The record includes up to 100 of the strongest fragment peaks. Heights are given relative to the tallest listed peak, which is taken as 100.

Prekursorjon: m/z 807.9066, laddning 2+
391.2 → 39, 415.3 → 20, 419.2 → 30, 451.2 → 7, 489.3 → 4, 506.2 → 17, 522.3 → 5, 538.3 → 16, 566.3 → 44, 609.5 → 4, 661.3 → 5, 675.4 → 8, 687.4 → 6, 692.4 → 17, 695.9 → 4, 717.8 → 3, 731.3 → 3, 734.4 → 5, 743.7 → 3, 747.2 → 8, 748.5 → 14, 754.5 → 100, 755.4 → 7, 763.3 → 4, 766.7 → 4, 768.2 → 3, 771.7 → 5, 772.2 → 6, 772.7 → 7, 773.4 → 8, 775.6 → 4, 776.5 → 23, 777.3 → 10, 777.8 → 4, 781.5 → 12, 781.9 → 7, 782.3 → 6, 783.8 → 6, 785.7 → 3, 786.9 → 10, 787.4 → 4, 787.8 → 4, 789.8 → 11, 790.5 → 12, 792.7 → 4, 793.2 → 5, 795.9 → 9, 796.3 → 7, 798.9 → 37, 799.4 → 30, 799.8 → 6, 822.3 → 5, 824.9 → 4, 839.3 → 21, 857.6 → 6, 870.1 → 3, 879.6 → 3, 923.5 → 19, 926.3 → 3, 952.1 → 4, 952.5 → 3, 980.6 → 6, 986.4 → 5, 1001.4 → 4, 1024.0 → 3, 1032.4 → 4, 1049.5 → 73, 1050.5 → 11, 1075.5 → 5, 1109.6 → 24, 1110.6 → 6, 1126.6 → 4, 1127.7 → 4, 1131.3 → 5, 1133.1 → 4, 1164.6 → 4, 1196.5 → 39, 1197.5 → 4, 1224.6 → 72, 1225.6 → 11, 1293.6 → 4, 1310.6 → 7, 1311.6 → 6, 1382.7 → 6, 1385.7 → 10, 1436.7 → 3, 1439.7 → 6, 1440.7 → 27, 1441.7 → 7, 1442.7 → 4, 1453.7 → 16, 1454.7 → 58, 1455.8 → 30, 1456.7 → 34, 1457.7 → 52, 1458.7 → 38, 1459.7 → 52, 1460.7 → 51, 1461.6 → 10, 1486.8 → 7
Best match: [TMTpro]-NFPIFGEDSER (99%)
PTMs: a TMTpro tag on the N-terminus; Formula: C66[13C]7H108N16[15N]2O23; Monoisotopic mass: 1613.8010 Da; Mass error: -1.5 ppm; Intensity explained: 42%; Backbone bonds with an ion: 9 of 10; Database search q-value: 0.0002; Taxon: Streptomyces formicae; Precursor neutral mass: 1613.799 Da
Assignments:
- y3+, 391.2
- b1+, 419.2
- y4-NH3+, 489.3
- y4+, 506.2
- a2+, 538.3
- b2+, 566.3
- y6+, 692.4
- a4+, 748.5
- b4+, 776.5
- b4+ isotope, 777.3
- parent-H2O++, 798.9
- y7-NH3+, 822.3
- y7+, 839.3
- b5+, 923.5
- y8+, 952.5
- b6+, 980.6
- y9-NH3+, 1032.4
- y9+, 1049.5
- y9+ isotope, 1050.5
- b7+, 1109.6
- b7+ isotope, 1110.6
- y10+, 1196.5
- y10+ isotope, 1197.5
- b8+, 1224.6
- b8+ isotope, 1225.6
- b9-H2O+, 1293.6
- b10+, 1440.7
- b10+ isotope, 1441.7

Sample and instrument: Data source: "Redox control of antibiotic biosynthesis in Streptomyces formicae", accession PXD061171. The sample was obtained from Streptomyces formicae. Recorded for this sample: material: whole-cell biomass; medium: SFM agar; time: 5 days growth. The protease here was trypsin. Instrument: Orbitrap Eclipse (fragmentation by CID). Fragment m/z values are accurate only to about 0.5.